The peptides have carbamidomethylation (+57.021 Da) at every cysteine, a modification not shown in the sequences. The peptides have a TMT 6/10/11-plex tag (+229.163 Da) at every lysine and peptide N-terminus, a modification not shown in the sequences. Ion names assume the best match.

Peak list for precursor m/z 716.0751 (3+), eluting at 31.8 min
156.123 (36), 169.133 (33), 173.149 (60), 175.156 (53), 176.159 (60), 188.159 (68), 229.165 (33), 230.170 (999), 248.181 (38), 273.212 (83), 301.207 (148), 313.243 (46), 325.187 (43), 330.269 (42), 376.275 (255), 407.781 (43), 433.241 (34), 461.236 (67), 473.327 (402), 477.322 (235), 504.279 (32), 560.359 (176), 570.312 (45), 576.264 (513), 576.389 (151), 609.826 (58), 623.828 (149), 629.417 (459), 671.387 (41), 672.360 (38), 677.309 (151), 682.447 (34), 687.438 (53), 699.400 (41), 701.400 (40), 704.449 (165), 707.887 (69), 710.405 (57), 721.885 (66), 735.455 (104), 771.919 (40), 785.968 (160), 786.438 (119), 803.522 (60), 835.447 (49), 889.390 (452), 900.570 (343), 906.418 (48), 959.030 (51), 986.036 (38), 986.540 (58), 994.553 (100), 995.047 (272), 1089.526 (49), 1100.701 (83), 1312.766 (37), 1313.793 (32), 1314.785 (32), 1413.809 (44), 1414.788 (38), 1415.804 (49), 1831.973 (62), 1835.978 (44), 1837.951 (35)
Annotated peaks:
cleaved tag	230.170
a(1)	273.212
b(1)	301.207
internal-PVQ	325.187
y(1)	376.275
a(2)	433.241
b(2)	461.236
y(2)	477.322
b(3)	576.264
y(3)	576.389
b(7)^2	623.828
y(7)^2	629.417
internal-TPDK	671.387
b(8)^2	672.360
b(4)	677.309
internal-KPVQ	682.447
y(4)	704.449
p-NH3^3	710.405
b(9)^2	721.885
y(9)^2	735.455
y(5)	803.522
b(11)^2	835.447
b(6)	889.390
y(6)	900.570
Sequence: ACDTPDKPVQVTK 99%
PTMs: only the fixed ones; Monoisotopic mass: 2145.2072 Da; Precursor mass error: -1.7 ppm; Explained intensity: 62%; Bond coverage: 11 of 12; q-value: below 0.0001; Neutral mass: 2145.203 Da

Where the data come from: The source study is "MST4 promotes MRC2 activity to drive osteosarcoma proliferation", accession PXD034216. Source species: Homo sapiens. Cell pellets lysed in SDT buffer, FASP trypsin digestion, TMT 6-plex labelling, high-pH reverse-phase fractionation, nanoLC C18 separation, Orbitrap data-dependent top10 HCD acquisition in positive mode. Sample conditions: strain: SaOS-2; material: osteosarcoma cells; tmt mix: MST4 overexpression and empty vector control, three replicates each. Protein digestion was performed with trypsin. Peptides were fragmented with HCD and the spectra were recorded on Orbitrap Fusion.